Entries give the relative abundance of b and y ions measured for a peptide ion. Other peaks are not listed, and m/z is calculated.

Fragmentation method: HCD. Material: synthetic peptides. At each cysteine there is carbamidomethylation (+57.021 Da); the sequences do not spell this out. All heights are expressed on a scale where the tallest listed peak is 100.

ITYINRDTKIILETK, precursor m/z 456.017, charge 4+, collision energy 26
MZ=147.113 | height=4 | ann=y1
MZ=215.139 | height=12 | ann=b2
MZ=248.160 | height=18 | ann=y2
MZ=358.731 | height=1 | ann=y6^2
MZ=377.203 | height=2 | ann=y3
MZ=422.779 | height=2 | ann=y7^2
MZ=444.261 | height=2 | ann=y11^3
MZ=444.594 | height=1 | ann=b11^3
MZ=473.303 | height=28 | ann=y8^2
MZ=481.956 | height=5 | ann=y12^3
MZ=482.289 | height=3 | ann=b12^3
MZ=490.287 | height=8 | ann=y4
MZ=491.286 | height=2 | ann=b4
MZ=536.310 | height=56 | ann=y13^3
MZ=553.304 | height=5 | ann=b9^2
MZ=569.993 | height=100 | ann=y14^3
MZ=603.371 | height=12 | ann=y5
MZ=609.846 | height=3 | ann=b10^2
MZ=665.888 | height=6 | ann=y11^2
MZ=666.388 | height=5 | ann=b11^2
MZ=716.455 | height=12 | ann=y6
MZ=722.430 | height=14 | ann=y12^2
MZ=722.930 | height=9 | ann=b12^2
MZ=803.962 | height=2 | ann=y13^2

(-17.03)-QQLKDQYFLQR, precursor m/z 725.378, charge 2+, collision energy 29
MZ=175.119 | height=24 | ann=y1
MZ=240.098 | height=20 | ann=b2
MZ=303.178 | height=19 | ann=y2
MZ=353.182 | height=8 | ann=b3
MZ=416.262 | height=25 | ann=y3
MZ=481.277 | height=4 | ann=b4
MZ=549.291 | height=44 | ann=y8^2
MZ=563.330 | height=33 | ann=y4
MZ=596.304 | height=37 | ann=b5
MZ=605.833 | height=31 | ann=y9^2
MZ=724.362 | height=13 | ann=b6
MZ=726.393 | height=41 | ann=y5
MZ=854.452 | height=45 | ann=y6
MZ=887.426 | height=7 | ann=b7
MZ=969.479 | height=100 | ann=y7
MZ=1034.494 | height=4 | ann=b8
MZ=1097.574 | height=22 | ann=y8
MZ=1147.578 | height=4 | ann=b9
MZ=1210.658 | height=4 | ann=y9
MZ=1275.637 | height=3 | ann=b10

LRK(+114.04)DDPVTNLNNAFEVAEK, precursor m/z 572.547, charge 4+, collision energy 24
MZ=147.113 | height=5 | ann=y1
MZ=223.634 | height=2 | ann=y4^2
MZ=276.155 | height=4 | ann=y2
MZ=347.193 | height=13 | ann=y3
MZ=361.690 | height=10 | ann=y6^2
MZ=371.696 | height=11 | ann=b5^2
MZ=420.222 | height=3 | ann=b6^2
MZ=446.261 | height=22 | ann=y4
MZ=454.230 | height=3 | ann=y8^2
MZ=460.913 | height=4 | ann=b11^3
MZ=469.756 | height=21 | ann=b7^2
MZ=498.927 | height=17 | ann=b12^3
MZ=520.280 | height=8 | ann=b8^2
MZ=522.606 | height=13 | ann=b13^3
MZ=567.793 | height=2 | ann=y10^2
MZ=575.304 | height=49 | ann=y5
MZ=577.302 | height=31 | ann=b9^2
MZ=627.357 | height=2 | ann=b4
MZ=633.844 | height=25 | ann=b10^2
MZ=671.345 | height=2 | ann=b17^3
MZ=690.865 | height=38 | ann=b11^2
MZ=722.372 | height=100 | ann=y6
MZ=725.366 | height=4 | ann=y18^3
MZ=742.384 | height=20 | ann=b5
MZ=747.887 | height=51 | ann=b12^2
MZ=783.405 | height=23 | ann=b13^2
MZ=793.409 | height=17 | ann=y7
MZ=907.452 | height=13 | ann=y8
MZ=938.505 | height=7 | ann=b7
MZ=1021.495 | height=6 | ann=y9
MZ=1153.596 | height=2 | ann=b9

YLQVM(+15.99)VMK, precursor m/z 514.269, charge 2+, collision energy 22
MZ=147.113 | height=6 | ann=y1
MZ=277.155 | height=42 | ann=b2
MZ=278.153 | height=10 | ann=y2
MZ=376.196 | height=10 | ann=y6^2
MZ=377.222 | height=3 | ann=y3
MZ=405.213 | height=12 | ann=b3
MZ=432.738 | height=7 | ann=y7^2
MZ=504.282 | height=3 | ann=b4
MZ=524.257 | height=10 | ann=y4
MZ=623.326 | height=28 | ann=y5
MZ=651.317 | height=1 | ann=b5
MZ=750.385 | height=3 | ann=b6
MZ=751.384 | height=100 | ann=y6
MZ=864.468 | height=11 | ann=y7
MZ=881.426 | height=4 | ann=b7

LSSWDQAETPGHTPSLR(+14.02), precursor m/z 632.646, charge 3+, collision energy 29
MZ=189.135 | height=11 | ann=y1
MZ=201.123 | height=35 | ann=b2
MZ=362.709 | height=4 | ann=y6^2
MZ=391.219 | height=2 | ann=y7^2
MZ=439.746 | height=56 | ann=y8^2
MZ=486.303 | height=49 | ann=y4
MZ=490.270 | height=38 | ann=y9^2
MZ=554.791 | height=13 | ann=y10^2
MZ=587.351 | height=34 | ann=y5
MZ=589.262 | height=7 | ann=b5
MZ=590.309 | height=43 | ann=y11^2
MZ=654.339 | height=42 | ann=y12^2
MZ=711.852 | height=95 | ann=y13^2
MZ=724.410 | height=8 | ann=y6
MZ=781.432 | height=8 | ann=y7
MZ=804.892 | height=37 | ann=y14^2
MZ=848.408 | height=65 | ann=y15^2
MZ=878.484 | height=100 | ann=y8
MZ=891.924 | height=53 | ann=y16^2
MZ=979.532 | height=27 | ann=y9
MZ=1108.575 | height=16 | ann=y10
MZ=1179.612 | height=11 | ann=y11

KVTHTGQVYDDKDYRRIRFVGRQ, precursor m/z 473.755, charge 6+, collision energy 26
MZ=147.076 | height=21 | ann=y1
MZ=233.642 | height=11 | ann=b4^2
MZ=284.166 | height=5 | ann=b5^2
MZ=312.677 | height=5 | ann=b6^2
MZ=376.706 | height=16 | ann=b7^2
MZ=426.240 | height=21 | ann=b8^2
MZ=450.934 | height=100 | ann=y10^3
MZ=466.277 | height=16 | ann=b4
MZ=489.276 | height=16 | ann=y11^3
MZ=496.576 | height=11 | ann=b13^3
MZ=531.974 | height=21 | ann=y12^3
MZ=565.285 | height=21 | ann=b10^2
MZ=570.317 | height=16 | ann=y13^3
MZ=608.659 | height=47 | ann=y14^3
MZ=622.799 | height=11 | ann=b11^2
MZ=663.013 | height=37 | ann=y15^3
MZ=696.036 | height=11 | ann=y16^3
MZ=752.405 | height=5 | ann=b7